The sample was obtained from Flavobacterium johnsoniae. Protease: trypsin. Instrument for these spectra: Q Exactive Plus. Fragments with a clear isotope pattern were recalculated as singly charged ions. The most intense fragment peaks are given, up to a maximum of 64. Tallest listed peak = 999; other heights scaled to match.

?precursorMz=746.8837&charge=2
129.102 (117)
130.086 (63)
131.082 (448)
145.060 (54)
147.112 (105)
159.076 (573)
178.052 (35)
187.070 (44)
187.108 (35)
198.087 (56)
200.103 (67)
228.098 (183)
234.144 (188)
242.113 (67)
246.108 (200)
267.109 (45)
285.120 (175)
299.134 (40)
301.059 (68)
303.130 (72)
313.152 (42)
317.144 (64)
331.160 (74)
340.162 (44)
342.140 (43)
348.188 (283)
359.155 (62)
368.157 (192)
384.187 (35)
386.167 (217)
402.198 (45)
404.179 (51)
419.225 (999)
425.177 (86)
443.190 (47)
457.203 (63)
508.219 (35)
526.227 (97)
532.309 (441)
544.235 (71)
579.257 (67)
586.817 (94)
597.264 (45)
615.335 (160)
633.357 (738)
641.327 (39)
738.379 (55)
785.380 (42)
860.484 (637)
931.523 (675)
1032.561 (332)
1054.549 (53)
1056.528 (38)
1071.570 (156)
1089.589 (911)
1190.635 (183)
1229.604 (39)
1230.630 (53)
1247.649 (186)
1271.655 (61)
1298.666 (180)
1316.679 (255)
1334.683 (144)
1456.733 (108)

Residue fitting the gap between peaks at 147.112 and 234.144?
Between the peaks lies a gap of 87.032, matching serine (S), for which the residue mass is 87.032.

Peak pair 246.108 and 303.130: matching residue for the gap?
Spacing 57.022 -> glycine (G), residue mass 57.021.

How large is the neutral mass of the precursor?
The expression (m/z − 1.00728) × 2 evaluates to 1491.753 Da.

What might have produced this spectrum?
  SASGTGTANLTIANSK (near certain, 99%)

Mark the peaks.
147.112 -> y(1); 234.144 -> y(2); 348.188 -> y(3); 419.225 -> y(4); 532.309 -> y(5); 633.357 -> y(6); 860.484 -> y(8); 931.523 -> y(9); 1032.561 -> y(10); 1089.589 -> y(11); 1190.635 -> y(12); 1247.649 -> y(13); 1334.683 -> y(14); 159.076 -> b(2); 246.108 -> b(3); 303.130 -> b(4); 404.179 -> b(5); 129.102 -> y(1)-18; 130.086 -> y(1)-17; 331.160 -> y(3)-17; 402.198 -> y(4)-17; 1071.570 -> y(11)-18; 586.817 -> y(12)-18^2+; 1230.630 -> y(13)-17; 1316.679 -> y(14)-18; 228.098 -> b(3)-18; 285.120 -> b(4)-18; 386.167 -> b(5)-18; 443.190 -> b(6)-18; 544.235 -> b(7)-18; 1056.528 -> b(12)-18; 131.082 -> a(2); 145.060 -> int SG; 317.144 -> int ASGT

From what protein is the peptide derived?
YceI-like domain-containing protein (SAMN05444388_101123, A0A1M5FVS6), residues 51 to 66.

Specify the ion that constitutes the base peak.
At m/z 419.225: y(4), corresponding to the last 4 residues (ANSK), charge 1+.